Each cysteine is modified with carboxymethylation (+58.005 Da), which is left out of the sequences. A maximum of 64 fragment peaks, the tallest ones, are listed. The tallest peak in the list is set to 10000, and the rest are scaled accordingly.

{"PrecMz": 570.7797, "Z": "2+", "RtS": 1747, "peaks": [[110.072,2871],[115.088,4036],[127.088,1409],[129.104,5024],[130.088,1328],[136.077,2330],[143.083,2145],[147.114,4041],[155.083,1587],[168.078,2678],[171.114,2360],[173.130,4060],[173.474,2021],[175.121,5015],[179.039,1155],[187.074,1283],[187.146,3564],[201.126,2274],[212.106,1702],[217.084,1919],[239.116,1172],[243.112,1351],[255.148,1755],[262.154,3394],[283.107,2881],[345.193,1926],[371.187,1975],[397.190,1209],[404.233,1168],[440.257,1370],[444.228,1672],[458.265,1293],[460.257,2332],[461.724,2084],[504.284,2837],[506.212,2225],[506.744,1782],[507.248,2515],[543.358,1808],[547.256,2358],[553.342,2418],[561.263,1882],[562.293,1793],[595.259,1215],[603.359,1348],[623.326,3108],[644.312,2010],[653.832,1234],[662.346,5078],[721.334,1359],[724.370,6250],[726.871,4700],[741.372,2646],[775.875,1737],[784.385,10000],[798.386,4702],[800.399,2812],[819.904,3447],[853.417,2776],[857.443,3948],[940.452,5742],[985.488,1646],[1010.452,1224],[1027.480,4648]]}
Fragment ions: 724.370 is y(6)+; 940.452 is y(8)+; 129.104 is y(1)-H2O+; 1027.480 is y(9)+; 173.130 is a(2)+; 147.114 is y(1)+; 623.326 is y(5)+; 853.417 is y(7)+; 460.257 is y(4)+; 136.077 is immonium Y; 201.126 is b(2)+; 461.724 is y(8)-H2O++; 130.088 is y(1)-NH3+; 1010.452 is y(9)-NH3+
Peptide candidates:
* LSSETYNQAK (99%)
Molecular formula: C48H77N13O19
Calculated mass: 1139.5459 Da
Cleavages seen: 7 of 9
Precursor neutral mass: 1139.545 Da

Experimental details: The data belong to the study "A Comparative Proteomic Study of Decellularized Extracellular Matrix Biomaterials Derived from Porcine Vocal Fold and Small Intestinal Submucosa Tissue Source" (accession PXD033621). The biological source of the sample is Sus scrofa. Experimental condition: material: small intestinal submucosa; treatment: decellularized (commercial). The peptides result from digestion with trypsin. Acquisition was done on Orbitrap Fusion.